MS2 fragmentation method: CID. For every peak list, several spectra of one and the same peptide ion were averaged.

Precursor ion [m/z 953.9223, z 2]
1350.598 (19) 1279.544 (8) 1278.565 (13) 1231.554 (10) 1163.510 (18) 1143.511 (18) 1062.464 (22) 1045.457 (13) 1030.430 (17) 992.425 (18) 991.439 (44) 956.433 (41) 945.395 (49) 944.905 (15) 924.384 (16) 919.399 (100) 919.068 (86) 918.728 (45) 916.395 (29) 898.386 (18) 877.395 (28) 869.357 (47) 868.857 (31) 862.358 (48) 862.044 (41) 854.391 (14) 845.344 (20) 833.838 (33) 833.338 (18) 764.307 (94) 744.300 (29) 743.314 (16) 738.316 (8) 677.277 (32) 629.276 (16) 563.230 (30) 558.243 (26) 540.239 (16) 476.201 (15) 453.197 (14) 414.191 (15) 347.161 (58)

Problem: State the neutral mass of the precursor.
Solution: Neutral mass: 1905.830 Da; formula: (m/z − 1.00728) × 2.

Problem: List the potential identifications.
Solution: GLAGDGSADTANLSNSEN[+0.9840]GR [firm, 99%]

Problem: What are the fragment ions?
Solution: 347.161 = y(3), 476.201 = y(4), 563.230 = y(5), 677.277 = y(6), 764.307 = y(7), 877.395 = y(8), 991.439 = y(9), 1062.464 = y(10), 1163.510 = y(11), 833.338 = y(17)++, 868.857 = y(18)++, 414.191 = b(5), 558.243 = b(7), 629.276 = b(8), 744.300 = b(9), 845.344 = b(10), 916.395 = b(11), 1030.430 = b(12), 1143.511 = b(13), 1045.457 = y(10)-NH3, 738.316 = y(15)-H2O++, 453.197 = b(6)-H2O, 540.239 = b(7)-H2O, 898.386 = b(11)-H2O, 944.905 = p-H2O++, 945.395 = p-NH3++, 833.838 = y(17)++ isotope, 869.357 = y(18)++ isotope, 992.425 = y(9) isotope

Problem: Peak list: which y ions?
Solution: y3, y4, y5, y6, y7, y8, y9, y10, y11, y17 and y18.